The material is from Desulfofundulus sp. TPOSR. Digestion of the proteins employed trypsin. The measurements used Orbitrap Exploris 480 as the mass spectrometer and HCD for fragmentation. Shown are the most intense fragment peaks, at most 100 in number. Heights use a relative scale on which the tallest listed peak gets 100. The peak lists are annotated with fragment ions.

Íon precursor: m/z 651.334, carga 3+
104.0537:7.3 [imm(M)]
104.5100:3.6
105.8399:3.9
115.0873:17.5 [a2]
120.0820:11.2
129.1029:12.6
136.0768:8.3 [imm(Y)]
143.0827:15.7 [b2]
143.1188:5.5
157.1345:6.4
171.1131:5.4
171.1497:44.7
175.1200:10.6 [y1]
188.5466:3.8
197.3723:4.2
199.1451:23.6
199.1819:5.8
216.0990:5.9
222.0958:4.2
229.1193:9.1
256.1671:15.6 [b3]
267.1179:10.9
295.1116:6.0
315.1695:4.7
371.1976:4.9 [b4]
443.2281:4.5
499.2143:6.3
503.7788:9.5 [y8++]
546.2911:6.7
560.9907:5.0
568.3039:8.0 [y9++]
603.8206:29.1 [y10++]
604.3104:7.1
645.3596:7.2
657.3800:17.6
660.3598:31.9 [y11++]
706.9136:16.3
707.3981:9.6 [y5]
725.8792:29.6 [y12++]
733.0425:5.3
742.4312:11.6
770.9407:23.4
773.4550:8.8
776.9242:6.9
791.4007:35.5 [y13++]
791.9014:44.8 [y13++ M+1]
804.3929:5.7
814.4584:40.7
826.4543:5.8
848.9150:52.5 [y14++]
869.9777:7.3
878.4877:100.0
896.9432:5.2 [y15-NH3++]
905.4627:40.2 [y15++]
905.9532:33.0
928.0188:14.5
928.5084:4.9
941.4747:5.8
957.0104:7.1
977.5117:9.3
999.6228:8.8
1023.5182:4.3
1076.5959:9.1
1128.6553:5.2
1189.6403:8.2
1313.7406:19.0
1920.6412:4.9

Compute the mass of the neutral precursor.
1950.980 Da, obtained as 3 × (m/z − 1.00728).

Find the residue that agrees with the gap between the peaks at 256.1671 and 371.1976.
The gap amounts to 115.0305; the matching residue is aspartate (D) at residue mass 115.0269.

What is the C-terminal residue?
R (arginine).

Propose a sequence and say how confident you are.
{"AALDMMLAEGLENVYRR": 0.99}

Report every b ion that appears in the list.
b2, b3 and b4.

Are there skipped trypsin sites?
The peptide has 1, after R16.

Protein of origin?
Aspartate aminotransferase (SAMN02745219_03141, A0A1M6LFM0, Desulfofundulus thermosubterraneus), residues 250 to 266.

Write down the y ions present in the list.
y1, y5, y8, y9, y10, y11, y12, y13, y14 and y15.